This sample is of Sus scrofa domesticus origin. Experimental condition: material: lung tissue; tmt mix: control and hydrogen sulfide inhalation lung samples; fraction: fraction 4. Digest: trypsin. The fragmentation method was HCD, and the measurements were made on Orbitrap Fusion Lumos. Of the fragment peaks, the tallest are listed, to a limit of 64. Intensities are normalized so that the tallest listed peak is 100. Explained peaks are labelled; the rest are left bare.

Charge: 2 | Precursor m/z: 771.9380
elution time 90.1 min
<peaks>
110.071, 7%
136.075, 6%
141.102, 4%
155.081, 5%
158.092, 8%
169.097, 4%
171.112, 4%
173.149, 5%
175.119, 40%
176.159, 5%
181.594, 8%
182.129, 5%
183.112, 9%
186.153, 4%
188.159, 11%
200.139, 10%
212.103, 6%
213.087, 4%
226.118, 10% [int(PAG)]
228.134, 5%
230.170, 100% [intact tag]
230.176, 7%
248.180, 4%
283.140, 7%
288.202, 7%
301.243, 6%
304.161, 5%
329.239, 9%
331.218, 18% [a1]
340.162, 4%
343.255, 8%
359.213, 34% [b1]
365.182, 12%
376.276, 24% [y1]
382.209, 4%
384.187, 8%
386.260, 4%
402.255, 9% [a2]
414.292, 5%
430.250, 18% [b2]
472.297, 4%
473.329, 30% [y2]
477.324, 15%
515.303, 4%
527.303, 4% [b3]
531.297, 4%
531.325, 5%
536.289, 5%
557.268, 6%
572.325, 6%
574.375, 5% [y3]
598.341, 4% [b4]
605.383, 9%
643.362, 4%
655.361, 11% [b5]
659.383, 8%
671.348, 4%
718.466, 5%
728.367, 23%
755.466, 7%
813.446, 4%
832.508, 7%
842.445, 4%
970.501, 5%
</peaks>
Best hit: (+229.16)-EAPAGWQTPK(+229.16) (99%)
Mass error: +0.4 ppm; Explained intensity: 42%; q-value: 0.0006; Taxon: Sus scrofa; Measured neutral mass: 1541.861 Da; Stretches of unproven order: W6-Q7